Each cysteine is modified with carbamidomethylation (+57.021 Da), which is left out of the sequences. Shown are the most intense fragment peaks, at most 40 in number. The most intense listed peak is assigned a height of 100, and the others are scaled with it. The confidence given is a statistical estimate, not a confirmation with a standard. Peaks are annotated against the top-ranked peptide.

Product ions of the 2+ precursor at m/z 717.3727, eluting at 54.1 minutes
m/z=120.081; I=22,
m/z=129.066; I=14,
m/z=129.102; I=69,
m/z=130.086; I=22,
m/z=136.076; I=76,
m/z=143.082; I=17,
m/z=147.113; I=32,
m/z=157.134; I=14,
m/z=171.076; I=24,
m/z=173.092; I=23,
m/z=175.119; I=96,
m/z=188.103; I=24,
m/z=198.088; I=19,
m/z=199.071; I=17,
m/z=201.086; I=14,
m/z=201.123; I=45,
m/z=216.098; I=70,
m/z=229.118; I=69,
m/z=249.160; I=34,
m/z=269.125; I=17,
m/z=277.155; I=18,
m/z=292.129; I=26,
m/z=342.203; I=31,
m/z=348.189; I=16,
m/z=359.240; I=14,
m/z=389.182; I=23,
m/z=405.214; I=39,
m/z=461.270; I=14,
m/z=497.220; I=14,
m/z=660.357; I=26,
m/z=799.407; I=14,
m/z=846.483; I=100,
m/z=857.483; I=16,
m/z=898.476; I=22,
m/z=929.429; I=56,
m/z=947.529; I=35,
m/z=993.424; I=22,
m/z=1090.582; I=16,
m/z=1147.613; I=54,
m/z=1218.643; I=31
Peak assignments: y1 +R 175.119, y3 +AL 359.240, y7 846.483, y8 +T 947.529, y9 +E[Methyl] 1090.582, y10 +G 1147.613, y11 +A 1218.643, y12++ +T 660.357, b2 +NT 216.098, b2-H2O 198.088, b2-NH3 199.071, b3-H2O 269.125, a2 188.103, internal AG 129.066, internal TA 173.092, internal GE[Methyl] 201.086, internal YQ 292.129, internal PYQ 389.182, imm(Y) 136.076
Top hit: NTAGE[Methyl]TPYQVALR [0.90]
Formula: C62H100N18O21; Calculated mass: 1432.7310 Da; Mass error: -0.1 ppm; Matched intensity: 53%; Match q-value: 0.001; Measured neutral mass: 1432.731 Da

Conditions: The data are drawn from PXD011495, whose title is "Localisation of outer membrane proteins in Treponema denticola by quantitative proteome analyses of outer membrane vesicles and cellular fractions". The sample originates from Treponema denticola ATCC 35405. Sample details: strain: ATCC 35405. Protease for the digest: trypsin. The instrument in this experiment was Q Exactive.